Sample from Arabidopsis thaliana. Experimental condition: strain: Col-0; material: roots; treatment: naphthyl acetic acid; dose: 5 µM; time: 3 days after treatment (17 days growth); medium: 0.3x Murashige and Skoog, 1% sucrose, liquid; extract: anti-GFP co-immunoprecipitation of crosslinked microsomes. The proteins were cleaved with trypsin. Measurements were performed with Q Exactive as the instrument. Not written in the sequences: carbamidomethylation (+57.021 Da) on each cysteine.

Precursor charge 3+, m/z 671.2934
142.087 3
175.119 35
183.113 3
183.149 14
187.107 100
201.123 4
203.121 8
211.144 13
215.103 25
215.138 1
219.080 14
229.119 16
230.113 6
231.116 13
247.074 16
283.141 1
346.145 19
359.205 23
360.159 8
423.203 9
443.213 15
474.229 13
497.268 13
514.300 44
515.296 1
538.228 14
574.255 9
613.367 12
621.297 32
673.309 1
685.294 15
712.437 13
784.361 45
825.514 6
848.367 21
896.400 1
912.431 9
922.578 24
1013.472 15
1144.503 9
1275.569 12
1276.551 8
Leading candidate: DVLDMVMMTQYFDTM(ox)R
Reliability: 99%
Mods: oxidation on M15; Calculated mass: 2010.8559 Da; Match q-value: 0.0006; Source protein: Hypersensitive-induced response protein 3 (HIR3, Q9SRH6); Location: 232-247; Taxon: Arabidopsis thaliana; Order taken from the database: D1-V2, L3-D4, V6-Q10, T14-M15
Peaks accounted for: 187.107 = a2; 784.361 = y6-CH4SO; 175.119 = y1; 621.297 = y5-CH4SO; 215.103 = b2; 359.205 = y3-CH4SO; 848.367 = y6; 346.145 = int(DMV); 685.294 = y5; 1013.472 = y8-CH4SO; 443.213 = b4; 538.228 = y4; 474.229 = y4-CH4SO; 1144.503 = y9-CH4SO; 574.255 = b5; 423.203 = y3; 360.159 = int(LDM)